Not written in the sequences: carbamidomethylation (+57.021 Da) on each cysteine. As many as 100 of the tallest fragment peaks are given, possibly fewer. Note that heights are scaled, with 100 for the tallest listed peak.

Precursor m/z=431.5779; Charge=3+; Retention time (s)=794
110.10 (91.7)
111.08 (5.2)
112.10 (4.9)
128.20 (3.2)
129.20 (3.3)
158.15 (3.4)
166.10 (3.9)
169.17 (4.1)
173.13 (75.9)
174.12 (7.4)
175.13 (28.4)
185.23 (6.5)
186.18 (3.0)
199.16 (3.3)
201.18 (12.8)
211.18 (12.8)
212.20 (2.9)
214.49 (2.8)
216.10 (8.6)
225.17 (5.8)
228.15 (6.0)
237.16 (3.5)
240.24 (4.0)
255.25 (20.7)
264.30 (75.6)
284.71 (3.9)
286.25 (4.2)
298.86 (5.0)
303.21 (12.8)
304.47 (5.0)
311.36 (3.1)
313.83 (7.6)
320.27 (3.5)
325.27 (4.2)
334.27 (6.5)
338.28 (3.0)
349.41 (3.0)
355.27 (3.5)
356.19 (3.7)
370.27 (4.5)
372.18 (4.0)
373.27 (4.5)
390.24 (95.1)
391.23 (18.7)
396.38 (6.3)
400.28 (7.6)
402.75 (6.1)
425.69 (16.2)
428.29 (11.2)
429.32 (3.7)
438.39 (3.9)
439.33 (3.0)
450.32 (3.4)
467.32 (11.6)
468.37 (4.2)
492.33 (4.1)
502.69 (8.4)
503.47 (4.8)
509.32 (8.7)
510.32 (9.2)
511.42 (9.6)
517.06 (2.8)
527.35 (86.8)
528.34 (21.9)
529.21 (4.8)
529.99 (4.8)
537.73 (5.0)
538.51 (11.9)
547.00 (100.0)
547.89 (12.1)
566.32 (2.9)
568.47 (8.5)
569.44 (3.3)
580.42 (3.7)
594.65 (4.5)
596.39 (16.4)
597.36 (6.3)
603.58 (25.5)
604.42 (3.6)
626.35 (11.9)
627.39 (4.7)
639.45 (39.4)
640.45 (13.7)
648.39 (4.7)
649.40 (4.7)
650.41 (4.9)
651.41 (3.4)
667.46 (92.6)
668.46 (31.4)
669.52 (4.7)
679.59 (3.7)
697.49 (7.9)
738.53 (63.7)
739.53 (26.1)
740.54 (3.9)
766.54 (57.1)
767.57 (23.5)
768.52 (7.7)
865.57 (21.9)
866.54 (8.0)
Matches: {"SLARPAAVHSQR": "confident, 99%"}
Mods: none
Elemental formula: C54H93N21O16
Bonds covered: 10 of 11
Taxon: Toxoplasma gondii
Residues whose order the peaks leave open: P5-A6
Peak annotations:
| m/z | ion |
|---|---|
| 110.10 | Imm-H |
| 158.15 | y1-NH3 |
| 173.13 | a2 |
| 175.13 | y1 |
| 201.18 | b2 |
| 264.30 | y4^2 |
| 286.25 | y2-NH3 |
| 303.21 | y2 |
| 334.27 | b7^2 |
| 390.24 | y3 |
| 391.23 | y3+i |
| 425.69 | p-H2O^3 |
| 428.29 | b4 |
| 429.32 | b4+i |
| 509.32 | y4-H2O |
| 510.32 | y4-NH3 |
| 511.42 | y9^2 |
| 527.35 | y4 |
| 528.34 | y4+i |
| 547.00 | y10^2 |
| 596.39 | b6 |
| 597.36 | b6+i |
| 603.58 | y11^2 |
| 626.35 | y5 |
| 627.39 | y5+i |
| 667.46 | b7 |
| 668.46 | b7+i |
| 697.49 | y6 |
| 766.54 | b8 |
| 767.57 | b8+i |
| 865.57 | y8 |
| 866.54 | y8+i |

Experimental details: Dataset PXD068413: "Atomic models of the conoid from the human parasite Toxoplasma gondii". Material from Toxoplasma gondii was analysed. Cryo-EM structures of the Toxoplasma gondii conoid complexes were determined and conoid proteins identified. Proteomics of isolated conoid preparations (gel-separated, pooled sections) supported protein identification; a single run is deposited. Enzymatic digestion was performed using trypsin. What were the spectra measured on? Orbitrap Eclipse. MS2 resolution: low (0.5 m/z tolerance).